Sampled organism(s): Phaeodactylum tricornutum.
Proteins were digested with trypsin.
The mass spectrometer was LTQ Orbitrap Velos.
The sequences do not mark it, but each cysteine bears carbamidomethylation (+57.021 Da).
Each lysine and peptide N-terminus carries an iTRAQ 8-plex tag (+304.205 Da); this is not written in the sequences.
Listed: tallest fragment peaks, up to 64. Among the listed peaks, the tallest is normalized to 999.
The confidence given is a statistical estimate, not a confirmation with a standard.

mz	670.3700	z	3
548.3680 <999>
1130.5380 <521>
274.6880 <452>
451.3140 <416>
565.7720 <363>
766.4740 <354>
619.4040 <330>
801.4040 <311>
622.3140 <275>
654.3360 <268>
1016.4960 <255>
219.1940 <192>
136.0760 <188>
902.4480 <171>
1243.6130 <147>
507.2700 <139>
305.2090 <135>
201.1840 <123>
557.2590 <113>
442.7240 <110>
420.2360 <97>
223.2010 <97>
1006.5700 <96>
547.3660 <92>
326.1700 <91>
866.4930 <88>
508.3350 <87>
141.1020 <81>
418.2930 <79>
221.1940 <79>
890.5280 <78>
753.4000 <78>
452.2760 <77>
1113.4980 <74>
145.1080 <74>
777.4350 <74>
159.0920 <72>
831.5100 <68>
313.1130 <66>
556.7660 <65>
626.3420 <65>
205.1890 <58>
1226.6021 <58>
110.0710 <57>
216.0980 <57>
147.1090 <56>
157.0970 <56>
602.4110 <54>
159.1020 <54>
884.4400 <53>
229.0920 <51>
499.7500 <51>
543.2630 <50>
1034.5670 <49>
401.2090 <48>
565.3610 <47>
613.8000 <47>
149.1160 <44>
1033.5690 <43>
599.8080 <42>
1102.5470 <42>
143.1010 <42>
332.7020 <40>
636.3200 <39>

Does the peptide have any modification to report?
Negative.

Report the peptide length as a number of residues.
It has 12 residues.

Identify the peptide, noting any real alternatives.
DSFFTNNLFAPK, probability 0.99

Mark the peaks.
216.0980 int. TN, 229.0920 int. NN, 274.6880 y2 2+, 305.2090 whole tag, 420.2360 b1, 451.3140 y1, 507.2700 b2, 548.3680 y2, 619.4040 y3, 626.3420 a3, 636.3200 b3-H2O, 654.3360 b3, 766.4740 y4, 801.4040 b4, 884.4400 b5-H2O, 902.4480 b5, 1016.4960 b6, 1102.5470 a7, 1113.4980 b7-NH3, 1130.5380 b7, 1226.6021 b8-NH3, 1243.6130 b8